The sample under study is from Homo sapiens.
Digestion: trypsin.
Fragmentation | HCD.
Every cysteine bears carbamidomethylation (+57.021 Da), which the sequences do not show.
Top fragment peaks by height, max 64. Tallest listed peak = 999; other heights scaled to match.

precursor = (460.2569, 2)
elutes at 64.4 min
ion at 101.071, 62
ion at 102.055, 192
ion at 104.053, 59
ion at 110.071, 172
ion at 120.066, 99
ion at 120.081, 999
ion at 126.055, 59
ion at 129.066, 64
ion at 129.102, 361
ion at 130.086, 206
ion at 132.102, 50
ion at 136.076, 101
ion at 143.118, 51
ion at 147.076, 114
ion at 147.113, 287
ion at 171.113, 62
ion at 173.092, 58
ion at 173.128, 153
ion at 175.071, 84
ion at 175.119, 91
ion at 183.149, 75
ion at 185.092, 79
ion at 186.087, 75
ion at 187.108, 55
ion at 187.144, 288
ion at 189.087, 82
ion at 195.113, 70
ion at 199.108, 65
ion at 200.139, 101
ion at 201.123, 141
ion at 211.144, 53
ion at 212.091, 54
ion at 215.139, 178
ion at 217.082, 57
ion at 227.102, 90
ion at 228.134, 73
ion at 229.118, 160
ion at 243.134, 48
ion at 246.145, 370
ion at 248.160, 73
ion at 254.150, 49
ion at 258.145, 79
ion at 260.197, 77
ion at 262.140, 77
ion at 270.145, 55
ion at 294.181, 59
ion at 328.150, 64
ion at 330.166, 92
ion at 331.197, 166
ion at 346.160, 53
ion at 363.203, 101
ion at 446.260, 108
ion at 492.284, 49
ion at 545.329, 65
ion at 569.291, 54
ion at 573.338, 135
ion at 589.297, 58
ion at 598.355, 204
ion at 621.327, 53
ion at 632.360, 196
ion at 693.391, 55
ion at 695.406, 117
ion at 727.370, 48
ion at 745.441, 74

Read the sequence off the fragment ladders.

A precursor at m/z 460.2569 with charge 2+ means a neutral mass of 918.499 Da.

The y ladder begins at 19.018 (water plus a proton) and is read from the C-terminus:
y1 147.113: +128.095 = K
y2 262.140: +115.027 = D
y4 446.260: +184.120 = a gap that fits A + L/I (order open)
y5 545.329: +99.069 = V
y6 632.360: +87.031 = S
y7 745.441: +113.081 = L/I
Taking the last y ion from MH+ leaves 174.07 = perhaps S + S

From these steps alone: [174.07 Da]LSV[184.120 Da]DK. Leu and Ile weigh the same, so both are written L.

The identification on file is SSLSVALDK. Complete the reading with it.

Gap 174.07 -> SS (174.064)
Gap 184.120 -> AL (184.121)
Whole peptide: calculated 918.502 Da, measured 918.499.

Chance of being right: 99%
What each peak is: 129.102: y1-H2O; 147.113: y1; 130.086: y1-NH3; 632.360: y6; 147.076: a2; 446.260: y4; 175.071: b2; 262.140: y2; 745.441: y7; 545.329: y5; 270.145: b3-H2O